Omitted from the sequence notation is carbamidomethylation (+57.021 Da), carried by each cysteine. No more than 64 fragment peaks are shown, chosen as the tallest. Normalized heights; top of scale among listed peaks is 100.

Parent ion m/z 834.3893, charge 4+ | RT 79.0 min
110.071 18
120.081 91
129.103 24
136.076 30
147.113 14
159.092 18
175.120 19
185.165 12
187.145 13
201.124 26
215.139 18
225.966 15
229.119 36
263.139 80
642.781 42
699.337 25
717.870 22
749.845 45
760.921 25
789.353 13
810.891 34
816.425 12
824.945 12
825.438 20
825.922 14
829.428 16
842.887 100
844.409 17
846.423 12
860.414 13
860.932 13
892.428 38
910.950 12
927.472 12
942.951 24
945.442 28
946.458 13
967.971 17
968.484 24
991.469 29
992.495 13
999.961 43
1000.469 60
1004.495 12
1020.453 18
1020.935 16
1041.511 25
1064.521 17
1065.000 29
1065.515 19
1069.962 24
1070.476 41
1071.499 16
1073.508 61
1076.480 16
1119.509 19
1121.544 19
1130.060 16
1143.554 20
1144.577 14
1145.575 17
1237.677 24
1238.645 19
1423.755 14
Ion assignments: 175.120 (y1+); 642.781 (y10++); 699.337 (y11++); 749.845 (y12++); 842.887 (y13++); 892.428 (y14++); 942.951 (y15++); 999.961 (y16++); 1073.508 (y17++); 1130.060 (y18++); 229.119 (b2+); 789.353 (b7+); 810.891 (y13-CH4SO++); 910.950 (y15-CH4SO++); 967.971 (y16-CH4SO++); 991.469 (y16-NH3++); 1041.511 (y17-CH4SO++); 1065.000 (y17-NH3++); 1121.544 (y18-NH3++); 201.124 (a2+); 187.145 (int. TL-CO); 215.139 (int. TL); 120.081 (immonium F); 136.076 (immonium Y); 159.092 (immonium W); 1000.469 (y16++ M+1)
Assignment: VEACETVADTLFNTVWTLGCRPYM[+15.9949]NSQR
P(correct): 90%
Formula: C142H220N40O47S3 | Mass error: +1.9 ppm | Share of listed intensity explained: 55% | Bonds covered: 12 of 27 | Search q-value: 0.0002

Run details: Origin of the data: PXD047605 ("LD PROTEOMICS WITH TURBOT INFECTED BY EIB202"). Species: Scophthalmus maximus. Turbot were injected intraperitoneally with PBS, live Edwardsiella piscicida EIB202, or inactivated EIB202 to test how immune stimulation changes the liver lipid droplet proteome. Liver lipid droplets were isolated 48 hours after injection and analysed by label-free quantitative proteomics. Experimental condition: material: liver lipid droplets; time: 48 hours post-injection; treatment: PBS injection (control). Enzyme used for proteolysis: trypsin. Spectra were acquired by HCD fragmentation; the instrument was Q Exactive HF.